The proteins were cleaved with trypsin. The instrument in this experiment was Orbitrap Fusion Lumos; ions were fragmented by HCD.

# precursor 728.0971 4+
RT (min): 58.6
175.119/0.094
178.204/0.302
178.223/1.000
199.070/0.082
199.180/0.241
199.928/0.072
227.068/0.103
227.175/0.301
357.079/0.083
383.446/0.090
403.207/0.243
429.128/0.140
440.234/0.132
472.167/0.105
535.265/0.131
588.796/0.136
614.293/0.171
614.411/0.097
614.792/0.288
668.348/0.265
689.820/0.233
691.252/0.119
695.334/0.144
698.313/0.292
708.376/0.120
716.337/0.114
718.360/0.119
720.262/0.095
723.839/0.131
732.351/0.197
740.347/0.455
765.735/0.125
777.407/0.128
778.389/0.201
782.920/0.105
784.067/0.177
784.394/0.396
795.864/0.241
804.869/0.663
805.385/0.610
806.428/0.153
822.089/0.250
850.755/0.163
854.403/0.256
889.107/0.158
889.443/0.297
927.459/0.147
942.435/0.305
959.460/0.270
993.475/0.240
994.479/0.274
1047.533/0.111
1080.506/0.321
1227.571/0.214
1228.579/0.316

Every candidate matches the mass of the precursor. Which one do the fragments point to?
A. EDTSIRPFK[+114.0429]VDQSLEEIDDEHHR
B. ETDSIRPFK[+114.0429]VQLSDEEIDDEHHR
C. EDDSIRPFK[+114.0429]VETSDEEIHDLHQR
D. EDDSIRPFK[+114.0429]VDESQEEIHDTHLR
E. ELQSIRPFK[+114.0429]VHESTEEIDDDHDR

Chosen: C (EDDSIRPFK[+114.0429]VETSDEEIHDLHQR).

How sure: 99%
Annotated peaks:
m/z 175.119: y1
m/z 227.068: b2-H2O
m/z 403.207: y6 2+
m/z 429.128: b4-H2O
m/z 440.234: y3
m/z 588.796: y9 2+
m/z 668.348: y5
m/z 689.820: y11 2+
m/z 698.313: b6-H2O
m/z 723.839: parent-NH3 4+
m/z 740.347: y12 2+
m/z 784.067: y18 3+
m/z 795.864: y13-H2O 2+
m/z 804.869: y13 2+
m/z 850.755: y20 3+
m/z 854.403: y14 2+
m/z 889.107: y21 3+
m/z 889.443: y21 3+ 13C
m/z 927.459: y22 3+
m/z 942.435: b8-H2O
m/z 1047.533: y8